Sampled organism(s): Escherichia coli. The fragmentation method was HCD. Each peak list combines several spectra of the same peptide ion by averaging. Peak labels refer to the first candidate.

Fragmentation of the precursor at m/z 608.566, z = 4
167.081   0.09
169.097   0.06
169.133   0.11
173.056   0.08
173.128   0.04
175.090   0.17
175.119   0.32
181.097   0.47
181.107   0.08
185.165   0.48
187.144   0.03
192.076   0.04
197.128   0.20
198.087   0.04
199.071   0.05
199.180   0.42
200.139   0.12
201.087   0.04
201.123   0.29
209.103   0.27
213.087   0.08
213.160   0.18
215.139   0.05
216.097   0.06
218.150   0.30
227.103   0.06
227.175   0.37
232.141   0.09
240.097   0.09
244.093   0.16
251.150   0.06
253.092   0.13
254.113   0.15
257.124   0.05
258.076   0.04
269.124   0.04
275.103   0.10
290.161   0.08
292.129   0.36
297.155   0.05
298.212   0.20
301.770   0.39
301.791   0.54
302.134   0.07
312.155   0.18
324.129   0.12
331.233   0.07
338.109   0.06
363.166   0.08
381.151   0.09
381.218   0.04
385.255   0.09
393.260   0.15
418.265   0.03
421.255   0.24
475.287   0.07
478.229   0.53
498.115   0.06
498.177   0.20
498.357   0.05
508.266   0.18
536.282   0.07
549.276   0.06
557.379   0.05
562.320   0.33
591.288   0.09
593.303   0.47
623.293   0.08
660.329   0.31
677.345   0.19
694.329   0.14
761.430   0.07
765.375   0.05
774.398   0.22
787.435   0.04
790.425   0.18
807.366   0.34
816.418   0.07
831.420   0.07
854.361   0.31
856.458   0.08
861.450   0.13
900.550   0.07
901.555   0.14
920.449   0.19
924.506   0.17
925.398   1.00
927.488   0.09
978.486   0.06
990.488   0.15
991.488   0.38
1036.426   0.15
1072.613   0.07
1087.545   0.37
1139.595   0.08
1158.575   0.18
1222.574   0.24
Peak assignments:
| m/z | ion |
|---|---|
| 185.165 | a2 |
| 200.139 | y2-H2O |
| 201.123 | y2-NH3 |
| 213.160 | b2 |
| 218.150 | y2 |
| 297.155 | b6++ |
| 324.129 | internal AHD |
| 331.233 | y3 |
| 381.151 | internal AHDG |
| 393.260 | a4 |
| 418.265 | y4 |
| 421.255 | b4 |
| 475.287 | y5 |
| 536.282 | b5 |
| 562.320 | y6 |
| 593.303 | b6 |
| 677.345 | y7 |
| 765.375 | y15++ |
| 774.398 | y8 |
| 831.420 | y9 |
| 978.486 | y10 |
| 1072.613 | b11 |
| 1158.575 | y12-CH4SO |
| 1222.574 | y12 |
Peptide matches:
- LVAHDGPVLGLHPM[+15.9949]FGPDSGSLAK: 99%
Mods: oxidation on M14
Molecular formula: C109H171N29O32S
Matched intensity: 26%
Bonds covered: 16 of 23
Protein match: T-protein (tyrA, P07023)